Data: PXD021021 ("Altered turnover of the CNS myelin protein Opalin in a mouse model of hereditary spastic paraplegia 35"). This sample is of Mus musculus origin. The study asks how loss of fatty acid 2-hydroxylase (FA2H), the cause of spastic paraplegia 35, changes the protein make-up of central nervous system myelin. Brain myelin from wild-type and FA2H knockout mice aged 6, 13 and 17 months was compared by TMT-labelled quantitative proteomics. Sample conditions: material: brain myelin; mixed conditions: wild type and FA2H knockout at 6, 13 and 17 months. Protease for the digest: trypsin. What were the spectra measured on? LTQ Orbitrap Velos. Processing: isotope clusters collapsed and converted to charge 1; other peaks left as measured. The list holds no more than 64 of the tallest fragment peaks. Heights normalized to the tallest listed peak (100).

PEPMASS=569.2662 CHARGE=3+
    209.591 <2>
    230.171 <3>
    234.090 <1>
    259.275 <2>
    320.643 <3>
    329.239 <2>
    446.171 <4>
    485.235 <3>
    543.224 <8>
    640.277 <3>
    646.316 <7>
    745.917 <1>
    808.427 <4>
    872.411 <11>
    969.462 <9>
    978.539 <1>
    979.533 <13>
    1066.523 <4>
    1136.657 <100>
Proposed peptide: SC(+71.04)SPPPPPPEPTSEGR
How sure: 90%
Other contenders: none
Chemical formula: C72H112N20O26S
Monoisotopic mass: 1704.7777 Da
Precursor error: -0.6 ppm
Bond coverage: 6 of 15
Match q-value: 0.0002
Fragment assignments:
m/z 646.316: y6+
m/z 872.411: y8+
m/z 969.462: y9+
m/z 485.235: y9++
m/z 1066.523: y10+
m/z 446.171: b4+
m/z 543.224: b5+
m/z 640.277: b6+
m/z 234.090: a2+